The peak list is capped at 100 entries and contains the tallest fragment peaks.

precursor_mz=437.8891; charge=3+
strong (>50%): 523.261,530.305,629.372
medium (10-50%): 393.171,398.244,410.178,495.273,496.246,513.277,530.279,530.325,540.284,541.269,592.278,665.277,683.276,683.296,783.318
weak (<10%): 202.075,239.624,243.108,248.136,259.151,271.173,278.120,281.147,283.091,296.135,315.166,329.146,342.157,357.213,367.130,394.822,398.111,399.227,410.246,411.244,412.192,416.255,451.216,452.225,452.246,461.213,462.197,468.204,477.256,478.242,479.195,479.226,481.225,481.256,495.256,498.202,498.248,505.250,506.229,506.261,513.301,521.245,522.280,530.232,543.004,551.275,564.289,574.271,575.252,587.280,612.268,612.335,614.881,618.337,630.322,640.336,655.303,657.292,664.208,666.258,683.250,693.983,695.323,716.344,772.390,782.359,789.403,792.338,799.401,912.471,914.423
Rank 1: AHSNLC(cam)VNQIR
P(correct): 99%
Could also be: -
Molecular formula: C53H90N20O17S; Calculated monoisotopic mass: 1310.6514 Da; Bond coverage: 5 of 10; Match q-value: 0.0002; Protein match: Isovaleryl-CoA dehydrogenase, mitochondrial (CCNA_02254, A0A0H3C9D3); Position in protein: 97-107; Taxon: Caulobacter vibrioides; Specificity: one end was not made by the enzyme
Fragment matches:
530.305	y4
629.372	y5
789.403	y6
296.135	b3
410.178	b4
523.261	b5
683.296	b6
782.359	b7
271.173	y2-NH3
513.277	y4-NH3
278.120	b3-H2O
505.250	b5-H2O
506.229	b5-NH3
665.277	b6-H2O
666.258	b6-NH3
243.108	internal NQ
315.166	internal SNL
452.225	internal HSNL

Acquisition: Source organism: Caulobacter vibrioides NA1000. Sample conditions: strain: NA1000; medium: PYE. The proteins were cleaved with trypsin. What were the spectra measured on? timsTOF Pro.